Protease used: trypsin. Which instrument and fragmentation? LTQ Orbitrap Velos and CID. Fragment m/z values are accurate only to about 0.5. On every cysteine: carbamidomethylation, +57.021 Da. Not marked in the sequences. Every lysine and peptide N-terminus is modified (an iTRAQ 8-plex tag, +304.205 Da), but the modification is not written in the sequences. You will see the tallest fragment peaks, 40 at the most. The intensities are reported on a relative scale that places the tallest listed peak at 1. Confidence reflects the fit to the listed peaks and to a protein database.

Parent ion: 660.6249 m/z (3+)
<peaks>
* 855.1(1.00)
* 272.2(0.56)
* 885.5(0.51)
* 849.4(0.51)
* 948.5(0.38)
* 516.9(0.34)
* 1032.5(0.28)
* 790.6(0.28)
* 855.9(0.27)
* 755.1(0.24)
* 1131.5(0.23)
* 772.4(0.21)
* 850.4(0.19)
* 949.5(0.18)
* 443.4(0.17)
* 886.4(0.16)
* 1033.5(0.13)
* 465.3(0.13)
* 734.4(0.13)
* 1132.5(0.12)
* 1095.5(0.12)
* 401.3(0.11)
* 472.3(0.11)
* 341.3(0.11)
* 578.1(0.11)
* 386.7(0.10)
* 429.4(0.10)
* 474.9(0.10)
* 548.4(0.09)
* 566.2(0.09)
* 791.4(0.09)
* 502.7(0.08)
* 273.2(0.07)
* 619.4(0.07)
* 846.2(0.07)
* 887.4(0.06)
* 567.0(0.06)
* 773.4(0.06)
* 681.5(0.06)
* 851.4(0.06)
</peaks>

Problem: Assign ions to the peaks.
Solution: 272.2 y_2, 401.3 y_3, 472.3 y_4, 619.4 y_5, 734.4 y_6, 849.4 y_7, 948.5 y_8, 474.9 y_8^2, 1095.5 y_9, 548.4 y_9^2, 465.3 b_1, 772.4 b_3, 386.7 b_3^2, 885.5 b_4, 443.4 b_4^2, 1032.5 b_5, 516.9 b_5^2, 1131.5 b_6, 566.2 b_6^2, 681.5 b_8^2, 755.1 b_9^2, 790.6 b_10^2, 855.1 b_11^2, 773.4 b_3 iso1, 850.4 y_7 iso1, 886.4 b_4 iso1, 949.5 y_8 iso1, 1033.5 b_5 iso1, 1132.5 b_6 iso1

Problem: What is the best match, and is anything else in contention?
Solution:
* CCM[+15.9949]LFVDDM[+15.9949]AEPR, 99%

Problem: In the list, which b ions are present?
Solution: b1, b3, b4, b5, b6, b8, b9, b10 and b11.